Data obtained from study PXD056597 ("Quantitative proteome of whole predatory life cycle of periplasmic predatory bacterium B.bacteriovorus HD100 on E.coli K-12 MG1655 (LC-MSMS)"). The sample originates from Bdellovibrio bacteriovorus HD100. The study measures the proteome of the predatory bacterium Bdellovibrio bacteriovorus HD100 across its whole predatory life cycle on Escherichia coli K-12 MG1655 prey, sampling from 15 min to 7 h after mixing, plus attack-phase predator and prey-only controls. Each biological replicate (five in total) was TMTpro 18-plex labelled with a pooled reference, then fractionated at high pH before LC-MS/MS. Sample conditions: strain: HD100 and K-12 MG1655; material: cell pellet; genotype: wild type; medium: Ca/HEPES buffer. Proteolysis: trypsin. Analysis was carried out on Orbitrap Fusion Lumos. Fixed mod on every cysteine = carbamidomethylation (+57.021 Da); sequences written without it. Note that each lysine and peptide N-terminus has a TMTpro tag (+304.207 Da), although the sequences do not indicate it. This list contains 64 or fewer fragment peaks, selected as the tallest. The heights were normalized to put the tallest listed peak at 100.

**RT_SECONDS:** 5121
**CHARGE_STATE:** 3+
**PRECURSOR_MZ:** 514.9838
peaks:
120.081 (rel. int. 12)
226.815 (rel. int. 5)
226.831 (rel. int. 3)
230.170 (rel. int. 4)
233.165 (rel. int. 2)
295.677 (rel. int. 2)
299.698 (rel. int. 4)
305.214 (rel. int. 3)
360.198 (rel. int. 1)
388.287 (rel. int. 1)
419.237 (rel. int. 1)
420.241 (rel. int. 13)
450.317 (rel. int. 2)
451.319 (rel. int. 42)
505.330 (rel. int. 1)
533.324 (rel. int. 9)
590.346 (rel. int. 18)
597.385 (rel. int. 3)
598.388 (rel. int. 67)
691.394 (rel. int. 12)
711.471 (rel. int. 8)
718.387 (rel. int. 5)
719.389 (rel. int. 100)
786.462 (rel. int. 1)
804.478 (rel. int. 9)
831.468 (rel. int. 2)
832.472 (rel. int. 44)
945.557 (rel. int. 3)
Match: DIGELIFK [high, 95%]
PTMs: only the fixed ones
Chemical formula: C60[13C]14H121N11[15N]4O19
Protein match: Uncharacterized protein (Bd2306, Q6MKS7)
Observed mass: 1541.930 Da
Stretches of unproven order: none
Fragment matches: {"Imm-F": 120.081, "y2²⁺": 299.698, "cleaved tag": 305.214, "b1": 420.241, "y1": 451.319, "a2": 505.330, "b2": 533.324, "b3": 590.346, "y2": 598.388, "a4": 691.394, "y3": 711.471, "b4": 719.389, "a5": 804.478, "b5": 832.472, "b6": 945.557}